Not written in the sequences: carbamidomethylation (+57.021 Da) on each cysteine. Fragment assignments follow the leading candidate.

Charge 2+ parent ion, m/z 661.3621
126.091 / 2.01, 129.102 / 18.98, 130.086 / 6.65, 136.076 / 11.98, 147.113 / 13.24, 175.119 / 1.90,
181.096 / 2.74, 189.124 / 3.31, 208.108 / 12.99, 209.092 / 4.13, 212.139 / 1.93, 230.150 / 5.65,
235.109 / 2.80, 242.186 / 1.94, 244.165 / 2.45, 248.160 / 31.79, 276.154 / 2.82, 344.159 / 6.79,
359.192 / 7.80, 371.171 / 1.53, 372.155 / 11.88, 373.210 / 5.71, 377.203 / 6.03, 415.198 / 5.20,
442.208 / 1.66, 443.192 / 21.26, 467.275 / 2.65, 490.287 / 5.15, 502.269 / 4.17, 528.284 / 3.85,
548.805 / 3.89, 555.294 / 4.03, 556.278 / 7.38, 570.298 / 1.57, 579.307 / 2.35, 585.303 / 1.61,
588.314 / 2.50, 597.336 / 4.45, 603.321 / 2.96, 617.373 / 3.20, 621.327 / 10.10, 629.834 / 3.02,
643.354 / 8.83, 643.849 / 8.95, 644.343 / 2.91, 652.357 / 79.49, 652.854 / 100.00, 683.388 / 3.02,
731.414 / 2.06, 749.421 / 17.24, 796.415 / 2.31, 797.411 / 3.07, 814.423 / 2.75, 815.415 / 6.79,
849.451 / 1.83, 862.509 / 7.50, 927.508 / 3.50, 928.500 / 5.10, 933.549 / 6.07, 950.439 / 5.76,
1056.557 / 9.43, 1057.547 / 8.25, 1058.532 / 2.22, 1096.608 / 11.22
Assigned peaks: 147.113 (y1), 248.160 (y2), 377.203 (y3), 490.287 (y4), 621.327 (y5), 749.421 (y6), 862.509 (y7), 933.549 (y8), 467.275 (y8^2), 1096.608 (y9), 548.805 (y9^2), 597.336 (y10^2), 588.314 (b10^2), 129.102 (y1-H2O), 130.086 (y1-NH3), 230.150 (y2-H2O), 359.192 (y3-H2O), 603.321 (y5-H2O), 731.414 (y6-H2O), 208.108 (b2-H2O), 209.092 (b2-NH3), 371.171 (b3-H2O), 372.155 (b3-NH3), 442.208 (b4-H2O), 443.192 (b4-NH3), 555.294 (b5-H2O), 556.278 (b5-NH3), 683.388 (b6-H2O), 814.423 (b7-H2O), 815.415 (b7-NH3), 927.508 (b8-H2O), 928.500 (b8-NH3), 1056.557 (b9-H2O), 1057.547 (b9-NH3), 579.307 (b10-H2O^2), 652.357 (p-H2O^2), 652.854 (p-NH3^2), 235.109 (internal-YA), 242.186 (internal-IK), 502.269 (internal-KMIE), 136.076 (immonium Y)
First choice: QPYAIKMIETK
Estimated probability: 0.99
Chemical formula: C60H100N14O17S
Calculated monoisotopic mass: 1320.7112 Da
Mass error: -1.1 ppm
Cleavages seen: 10 of 10
Precursor neutral mass: 1320.710 Da
Residues the ladder does not order: none

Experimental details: The sample: run type: standard. Peptides were fragmented with HCD. Origin: chemical peptide synthesis.